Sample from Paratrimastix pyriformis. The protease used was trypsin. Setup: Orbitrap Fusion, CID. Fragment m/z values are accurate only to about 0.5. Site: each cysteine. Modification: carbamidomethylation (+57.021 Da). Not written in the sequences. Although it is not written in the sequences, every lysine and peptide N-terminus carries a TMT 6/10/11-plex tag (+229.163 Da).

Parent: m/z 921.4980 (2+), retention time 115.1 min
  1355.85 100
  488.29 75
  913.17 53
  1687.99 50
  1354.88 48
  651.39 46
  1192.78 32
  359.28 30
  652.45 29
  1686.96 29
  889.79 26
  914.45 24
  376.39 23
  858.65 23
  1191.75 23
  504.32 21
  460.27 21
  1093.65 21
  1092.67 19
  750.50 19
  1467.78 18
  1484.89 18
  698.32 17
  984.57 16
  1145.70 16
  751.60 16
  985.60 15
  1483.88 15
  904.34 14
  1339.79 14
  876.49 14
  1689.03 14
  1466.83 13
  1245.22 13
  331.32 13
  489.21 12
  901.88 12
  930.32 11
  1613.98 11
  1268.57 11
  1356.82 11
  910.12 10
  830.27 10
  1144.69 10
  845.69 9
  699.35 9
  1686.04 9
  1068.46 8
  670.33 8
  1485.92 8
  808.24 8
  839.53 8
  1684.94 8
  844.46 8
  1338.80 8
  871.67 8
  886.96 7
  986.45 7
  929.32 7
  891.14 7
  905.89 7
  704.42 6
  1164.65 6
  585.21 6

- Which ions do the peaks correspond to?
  [(376.39, "y1 +K"), (504.32, "y2 +Q"), (651.39, "y3 +F"), (750.50, "y4 +V"), (984.57, "y6 +AY"), (1144.69, "y7 +C"), (1354.88, "y9 +PL"), (1483.88, "y10 +E"), (359.28, "b1 +E"), (488.29, "b2 +E"), (585.21, "b3 +P"), (698.32, "b4 +L"), (858.65, "b5 +C"), (929.32, "b6 +A"), (1092.67, "b7 +Y"), (1191.75, "b8 +V"), (1338.80, "b9 +F"), (1466.83, "b10 +Q"), (331.32, "a1"), (460.27, "a2"), (670.33, "a4"), (489.21, "b2 iso1"), (699.35, "b4 iso1")]

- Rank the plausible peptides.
  EEPLCAYVFQK
Estimated confidence: firm